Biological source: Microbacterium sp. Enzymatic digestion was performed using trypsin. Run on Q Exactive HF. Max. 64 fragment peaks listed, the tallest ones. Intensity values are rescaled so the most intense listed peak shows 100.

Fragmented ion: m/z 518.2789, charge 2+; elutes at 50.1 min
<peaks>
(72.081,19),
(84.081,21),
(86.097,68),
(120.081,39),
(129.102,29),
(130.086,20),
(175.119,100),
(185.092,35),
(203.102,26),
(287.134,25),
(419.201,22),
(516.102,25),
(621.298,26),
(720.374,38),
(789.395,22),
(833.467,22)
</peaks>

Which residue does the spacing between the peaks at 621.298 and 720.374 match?
The gap comes to 99.076. The residue that fits is valine (V), residue mass 99.068.

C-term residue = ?
It is arginine (R).

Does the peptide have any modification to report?
Yes (oxidation on M7).

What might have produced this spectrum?
TTLVDAM[Oxidation]LR
Certainty: very strong
Could also be: n/a

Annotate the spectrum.
175.119 → y1
86.097 → immonium L/I
720.374 → y6
185.092 → b2-H2O
621.298 → y5
203.102 → b2
833.467 → y7
72.081 → immonium V